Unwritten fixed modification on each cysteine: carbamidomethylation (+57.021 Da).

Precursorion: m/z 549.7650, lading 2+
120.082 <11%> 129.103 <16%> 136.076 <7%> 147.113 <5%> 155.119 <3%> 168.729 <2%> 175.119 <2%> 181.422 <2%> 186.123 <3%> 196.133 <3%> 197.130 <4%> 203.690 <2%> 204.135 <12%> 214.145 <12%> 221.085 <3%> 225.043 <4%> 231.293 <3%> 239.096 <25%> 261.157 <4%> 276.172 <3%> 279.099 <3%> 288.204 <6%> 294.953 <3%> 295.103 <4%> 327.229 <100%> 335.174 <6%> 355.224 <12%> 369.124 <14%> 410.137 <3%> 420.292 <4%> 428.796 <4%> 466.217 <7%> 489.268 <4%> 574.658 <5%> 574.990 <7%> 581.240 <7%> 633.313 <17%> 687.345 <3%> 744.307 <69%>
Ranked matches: {"[Acetyl]-KAIYDMMGK": "fairly high"}
Mods: acetylation on the N-terminus
Monoisotopic mass: 1097.5249 Da
Intensity explained: 37%
Bond coverage: 6 of 8
Order not fixed by the main ion series: K1-I3
Ions assigned:
120.082 <11%> [?] 129.103 <16%> [y1-18] 136.076 <7%> [imm Y] 147.113 <5%> [y1] 155.119 <3%> [?] 168.729 <2%> [?] 175.119 <2%> [?] 181.422 <2%> [?] 186.123 <3%> [y2-18] 196.133 <3%> [?] 197.130 <4%> [?] 203.690 <2%> [?] 204.135 <12%> [y2] 214.145 <12%> [?] 221.085 <3%> [?] 225.043 <4%> [?] 231.293 <3%> [?] 239.096 <25%> [?] 261.157 <4%> [?] 276.172 <3%> [?] 279.099 <3%> [?] 288.204 <6%> [?] 294.953 <3%> [?] 295.103 <4%> [?] 327.229 <100%> [?] 335.174 <6%> [y3] 355.224 <12%> [?] 369.124 <14%> [?] 410.137 <3%> [YDM internal] 420.292 <4%> [?] 428.796 <4%> [?] 466.217 <7%> [y4] 489.268 <4%> [?] 574.658 <5%> [?] 574.990 <7%> [?] 581.240 <7%> [y5] 633.313 <17%> [b5] 687.345 <3%> [?] 744.307 <69%> [y6]

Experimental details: Sample species: Homo sapiens. Fragmented by HCD.